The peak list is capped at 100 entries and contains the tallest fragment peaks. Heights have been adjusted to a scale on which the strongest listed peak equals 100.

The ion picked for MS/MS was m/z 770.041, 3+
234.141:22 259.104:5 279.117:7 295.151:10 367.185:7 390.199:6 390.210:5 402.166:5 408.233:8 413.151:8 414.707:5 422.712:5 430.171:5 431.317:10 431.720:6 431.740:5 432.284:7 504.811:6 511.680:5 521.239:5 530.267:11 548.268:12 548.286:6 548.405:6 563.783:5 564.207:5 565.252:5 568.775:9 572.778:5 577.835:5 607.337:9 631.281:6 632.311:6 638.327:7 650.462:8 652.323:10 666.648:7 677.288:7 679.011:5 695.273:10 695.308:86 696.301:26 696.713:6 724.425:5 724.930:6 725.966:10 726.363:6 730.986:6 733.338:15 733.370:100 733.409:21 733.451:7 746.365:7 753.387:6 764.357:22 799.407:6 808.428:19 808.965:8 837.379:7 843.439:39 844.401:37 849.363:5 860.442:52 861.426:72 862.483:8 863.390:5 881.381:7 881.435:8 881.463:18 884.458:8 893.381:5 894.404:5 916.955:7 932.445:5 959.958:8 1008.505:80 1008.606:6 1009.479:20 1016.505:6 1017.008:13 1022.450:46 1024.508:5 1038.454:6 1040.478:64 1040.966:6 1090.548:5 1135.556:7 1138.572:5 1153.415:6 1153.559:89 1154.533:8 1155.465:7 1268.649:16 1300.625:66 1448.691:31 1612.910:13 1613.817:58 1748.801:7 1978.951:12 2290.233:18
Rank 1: FEISAM(+15.99)PTFLFFQN(+0.98)GEVVSK (prob. 95%)
PTMs: oxidation on M6 and deamidation on N14 | Chemical formula: C108H158N22O32S | Monoisotopic mass: 2307.1133 Da | Intensity explained: 55% | Bonds covered: 11 of 19 | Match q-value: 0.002 | Precursor neutral mass: 2307.101 Da | Order not fixed by the main ion series: F1-E2, S4-A5, P7-F9, N14-E16, S19-K20
Peak assignments: 234.141 is y2; 432.284 is y4; 733.370 is y7; 367.185 is y7^2; 861.426 is y8; 1008.505 is y9; 1268.649 is y11; 1613.817 is y14; 959.958 is y17^2; 1016.505 is y18^2; 390.199 is b3; 548.268 is b5; 695.308 is b6; 1040.478 is b9; 1153.559 is b10; 1300.625 is b11; 844.401 is y8-NH3; 422.712 is y8-NH3^2; 259.104 is b2-H2O; 530.267 is b5-H2O; 677.288 is b6-H2O; 1022.450 is b9-H2O; 1135.556 is b10-H2O; 764.357 is precursor-NH3^3; 1017.008 is y18^2 M+1

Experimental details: The proteins had been digested by trypsin. The instrument was autoflex, and the fragmentation method was CID.